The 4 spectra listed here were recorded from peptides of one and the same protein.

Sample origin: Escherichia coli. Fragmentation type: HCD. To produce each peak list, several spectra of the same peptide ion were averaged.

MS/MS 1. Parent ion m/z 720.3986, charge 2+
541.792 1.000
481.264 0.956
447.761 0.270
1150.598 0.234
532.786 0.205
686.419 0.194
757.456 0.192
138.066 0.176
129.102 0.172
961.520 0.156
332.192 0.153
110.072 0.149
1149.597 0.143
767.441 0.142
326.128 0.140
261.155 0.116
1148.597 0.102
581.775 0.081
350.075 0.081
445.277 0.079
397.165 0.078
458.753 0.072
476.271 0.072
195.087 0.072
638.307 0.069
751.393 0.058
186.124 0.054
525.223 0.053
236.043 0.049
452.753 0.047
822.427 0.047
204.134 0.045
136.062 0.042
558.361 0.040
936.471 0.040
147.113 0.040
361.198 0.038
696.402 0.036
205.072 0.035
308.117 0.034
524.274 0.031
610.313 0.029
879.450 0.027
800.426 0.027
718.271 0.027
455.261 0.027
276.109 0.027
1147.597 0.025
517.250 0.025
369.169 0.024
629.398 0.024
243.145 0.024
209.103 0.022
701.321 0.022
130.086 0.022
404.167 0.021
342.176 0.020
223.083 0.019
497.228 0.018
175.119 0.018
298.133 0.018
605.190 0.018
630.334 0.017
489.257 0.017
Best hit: GKRM[+15.9949]GHAGAIIAGGK, 0.99
Identified fragments: imm H 110.072; y1-H2O 129.102; y1-NH3 130.086; y1 147.113; b2 186.124; y2 204.134; y3-H2O 243.145; y3 261.155; y4 332.192; y5 445.277; y10^2 447.761; y11^2 476.271; b4 489.257; y6 558.361; y7 629.398; y8 686.419; y9 757.456

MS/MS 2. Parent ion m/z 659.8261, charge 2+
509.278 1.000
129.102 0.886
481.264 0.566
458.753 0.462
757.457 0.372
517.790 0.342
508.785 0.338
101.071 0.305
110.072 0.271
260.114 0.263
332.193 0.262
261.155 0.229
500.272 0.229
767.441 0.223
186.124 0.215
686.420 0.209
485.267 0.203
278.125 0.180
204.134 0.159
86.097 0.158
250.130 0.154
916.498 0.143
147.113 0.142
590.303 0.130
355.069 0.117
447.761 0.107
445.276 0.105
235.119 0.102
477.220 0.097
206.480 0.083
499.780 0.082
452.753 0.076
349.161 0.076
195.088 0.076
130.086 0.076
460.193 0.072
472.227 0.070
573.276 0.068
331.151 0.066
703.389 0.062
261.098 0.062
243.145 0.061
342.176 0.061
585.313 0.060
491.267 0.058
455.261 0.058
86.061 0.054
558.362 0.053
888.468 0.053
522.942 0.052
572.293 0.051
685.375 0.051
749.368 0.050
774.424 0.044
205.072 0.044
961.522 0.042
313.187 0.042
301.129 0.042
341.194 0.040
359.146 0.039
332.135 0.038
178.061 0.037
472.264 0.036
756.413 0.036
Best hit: RMGH[+79.9663]AGAIIAGGK, 0.99
Identified fragments: imm L/I 86.097; imm H 110.072; y1-H2O 129.102; y1-NH3 130.086; y1 147.113; y2-H2O 186.124; y2 204.134; y3-H2O 243.145; y3 261.155; int AGAI 313.187; y4 332.193; y5 445.276; y6 558.362; y8 686.420; y9 757.457

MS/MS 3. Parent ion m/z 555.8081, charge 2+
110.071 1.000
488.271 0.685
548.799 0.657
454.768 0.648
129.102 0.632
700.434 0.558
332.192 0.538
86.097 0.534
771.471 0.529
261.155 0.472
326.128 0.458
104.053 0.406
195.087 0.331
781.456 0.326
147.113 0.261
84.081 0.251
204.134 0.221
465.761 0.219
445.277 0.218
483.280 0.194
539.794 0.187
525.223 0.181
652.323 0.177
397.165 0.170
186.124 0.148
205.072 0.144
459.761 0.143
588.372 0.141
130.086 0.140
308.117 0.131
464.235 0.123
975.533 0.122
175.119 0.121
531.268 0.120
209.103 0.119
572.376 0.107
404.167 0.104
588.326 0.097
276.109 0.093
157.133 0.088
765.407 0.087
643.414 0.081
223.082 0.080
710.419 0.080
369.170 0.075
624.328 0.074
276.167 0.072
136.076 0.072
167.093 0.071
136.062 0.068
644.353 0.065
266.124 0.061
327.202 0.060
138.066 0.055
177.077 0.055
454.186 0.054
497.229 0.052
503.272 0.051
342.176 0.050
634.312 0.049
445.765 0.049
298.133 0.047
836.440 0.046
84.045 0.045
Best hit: MGH[+14.0157]AGAI[+14.0157]IAGGK, 0.99
Identified fragments: imm K-NH3 84.081; imm L/I 86.097; imm M 104.053; imm H 110.071; y1-H2O 129.102; y1-NH3 130.086; y1 147.113; y2-H2O 186.124; y2 204.134; y3 261.155; int AGAI[+14.0157] 327.202; y4 332.192; y5 445.277; y6 572.376; y7 643.414; y8 700.434; y9 771.471

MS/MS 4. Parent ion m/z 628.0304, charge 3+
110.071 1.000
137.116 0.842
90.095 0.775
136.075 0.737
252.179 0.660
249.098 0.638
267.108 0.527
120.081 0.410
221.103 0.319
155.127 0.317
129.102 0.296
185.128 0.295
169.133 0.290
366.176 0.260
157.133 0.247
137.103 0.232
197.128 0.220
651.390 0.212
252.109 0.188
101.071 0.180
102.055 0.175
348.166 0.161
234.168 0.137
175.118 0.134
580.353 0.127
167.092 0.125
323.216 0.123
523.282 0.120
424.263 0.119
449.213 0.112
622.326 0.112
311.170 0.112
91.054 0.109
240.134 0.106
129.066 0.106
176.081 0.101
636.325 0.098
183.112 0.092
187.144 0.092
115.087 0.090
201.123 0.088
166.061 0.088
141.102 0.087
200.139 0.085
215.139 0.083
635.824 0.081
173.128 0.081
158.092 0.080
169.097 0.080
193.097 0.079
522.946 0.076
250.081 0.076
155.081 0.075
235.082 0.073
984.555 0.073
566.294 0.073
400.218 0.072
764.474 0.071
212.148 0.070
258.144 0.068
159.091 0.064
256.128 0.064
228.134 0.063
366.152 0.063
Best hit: EHVTK[+8.0142]PVVGYIAGVTAPK[+8.0142], 0.99
Identified fragments: int AG-CO 101.071; a1 102.055; imm H 110.071; int AG 129.066; imm Y 136.075; y1-H2O 137.116; int AP-CO 141.102; y1 155.127; int IA-CO 157.133; int AP 169.097; int PV-CO 169.133; int VT-CO 173.128; int VT-H2O 183.112; int IA 185.128; int PV 197.128; int VT 201.123; int AGV 228.134; y2-H2O 234.168; int GVT-H2O 240.134; b2-H2O 249.098; y2 252.179; int GVT 258.144; b2 267.108; y3 323.216; b3-H2O 348.166; b3 366.176; y4 424.263; b4-H2O 449.213; y6 580.353; y7 651.390; y8 764.474; y10 984.555

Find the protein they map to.
Succinate--CoA ligase [ADP-forming] subunit alpha (sucD, P0AGE9).

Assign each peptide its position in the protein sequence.
EHVTKPVVGYIAGVTAPK (224-241), GKRMGHAGAIIAGGK (242-256), RMGHAGAIIAGGK (244-256), MGHAGAIIAGGK (245-256).

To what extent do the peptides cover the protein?
33 of 289 residues covered (11%).